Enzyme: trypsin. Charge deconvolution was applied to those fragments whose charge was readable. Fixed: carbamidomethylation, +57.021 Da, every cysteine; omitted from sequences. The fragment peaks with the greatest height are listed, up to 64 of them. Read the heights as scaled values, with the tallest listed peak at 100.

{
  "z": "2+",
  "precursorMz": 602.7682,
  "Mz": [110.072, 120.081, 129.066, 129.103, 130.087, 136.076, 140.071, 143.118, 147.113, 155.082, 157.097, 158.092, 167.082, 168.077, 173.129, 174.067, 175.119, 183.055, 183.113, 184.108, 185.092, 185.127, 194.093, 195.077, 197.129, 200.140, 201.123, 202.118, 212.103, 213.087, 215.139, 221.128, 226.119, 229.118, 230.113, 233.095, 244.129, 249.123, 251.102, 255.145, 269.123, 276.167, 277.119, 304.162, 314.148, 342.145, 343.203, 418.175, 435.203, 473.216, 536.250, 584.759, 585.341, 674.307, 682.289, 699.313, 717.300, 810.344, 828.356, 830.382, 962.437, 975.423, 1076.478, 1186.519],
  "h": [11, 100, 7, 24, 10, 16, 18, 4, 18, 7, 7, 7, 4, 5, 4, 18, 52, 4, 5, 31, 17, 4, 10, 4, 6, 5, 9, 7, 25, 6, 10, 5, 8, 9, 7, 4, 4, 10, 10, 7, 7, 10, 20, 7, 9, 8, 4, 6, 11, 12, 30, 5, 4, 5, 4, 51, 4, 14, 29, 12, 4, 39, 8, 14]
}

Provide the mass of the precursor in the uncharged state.
Mass (neutral) 1203.522 Da, computed as (m/z − 1.00728) × 2.

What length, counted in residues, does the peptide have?
9 amino acid residues.

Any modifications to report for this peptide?
None.

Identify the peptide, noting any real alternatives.
- QTFEYTMER	99%

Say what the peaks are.
mz,ion
120.081,immonium F
136.076,immonium Y
158.092,y1-NH3
175.119,y1
202.118,a2
212.103,b2-H2O
213.087,b2-NH3
221.128,int. TF-CO
230.113,b2
233.095,int. TM
249.123,int. TF
277.119,int. FE
304.162,y2
418.175,y3-NH3
435.203,y3
536.250,y4
682.289,y5-NH3
699.313,y5
810.344,y6-H2O
828.356,y6
975.423,y7
1076.478,y8

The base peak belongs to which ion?
The peak at m/z 120.081 is assigned to immonium F, which represents the immonium ion of phenylalanine.